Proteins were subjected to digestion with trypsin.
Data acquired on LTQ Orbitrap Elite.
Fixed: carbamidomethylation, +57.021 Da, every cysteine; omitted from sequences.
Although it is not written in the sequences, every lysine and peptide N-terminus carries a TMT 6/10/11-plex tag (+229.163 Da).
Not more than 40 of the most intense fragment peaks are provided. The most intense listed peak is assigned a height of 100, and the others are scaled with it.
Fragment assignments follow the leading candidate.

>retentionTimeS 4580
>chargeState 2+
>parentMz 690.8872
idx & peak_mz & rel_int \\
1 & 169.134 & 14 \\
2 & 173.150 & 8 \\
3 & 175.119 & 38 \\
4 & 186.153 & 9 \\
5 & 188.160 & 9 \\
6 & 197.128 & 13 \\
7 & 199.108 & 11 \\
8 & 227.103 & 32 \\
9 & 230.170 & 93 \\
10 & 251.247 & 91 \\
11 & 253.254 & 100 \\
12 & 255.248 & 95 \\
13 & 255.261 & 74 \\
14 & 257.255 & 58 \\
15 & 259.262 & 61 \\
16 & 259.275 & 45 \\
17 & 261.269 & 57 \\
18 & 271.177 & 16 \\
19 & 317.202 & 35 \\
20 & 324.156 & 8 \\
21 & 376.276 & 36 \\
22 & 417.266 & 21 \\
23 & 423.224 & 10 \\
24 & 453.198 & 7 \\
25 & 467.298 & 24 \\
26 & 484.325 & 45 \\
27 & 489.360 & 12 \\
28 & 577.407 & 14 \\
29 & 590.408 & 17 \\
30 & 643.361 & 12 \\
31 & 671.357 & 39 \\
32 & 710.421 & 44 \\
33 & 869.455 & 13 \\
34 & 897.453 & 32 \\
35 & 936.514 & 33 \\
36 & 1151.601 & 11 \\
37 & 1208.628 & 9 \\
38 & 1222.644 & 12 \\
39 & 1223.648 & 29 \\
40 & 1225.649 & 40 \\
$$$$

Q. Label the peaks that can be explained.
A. tag ion (230.170), y4 (484.325), y6 (710.421), b4 (671.357), y1 (175.119), b1 (317.202), y8 (936.514), b6 (897.453), y4-NH3 (467.298), a2 (417.266), y2-NH3 (271.177), a6 (869.455), a4 (643.361), internal PEPV (423.224), internal PEP (324.156), internal PEPE (453.198)

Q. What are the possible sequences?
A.
- SQPEPEPVIR | very strong, 99%

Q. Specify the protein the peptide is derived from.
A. TOM1-like protein 2 (MGAL_10B092367A, A0A8B6GRI0), residues 73 to 82; it is shared, with other genes numbering 1.

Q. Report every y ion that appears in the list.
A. y1, y4, y6 and y8.

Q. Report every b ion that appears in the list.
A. b1, b4 and b6.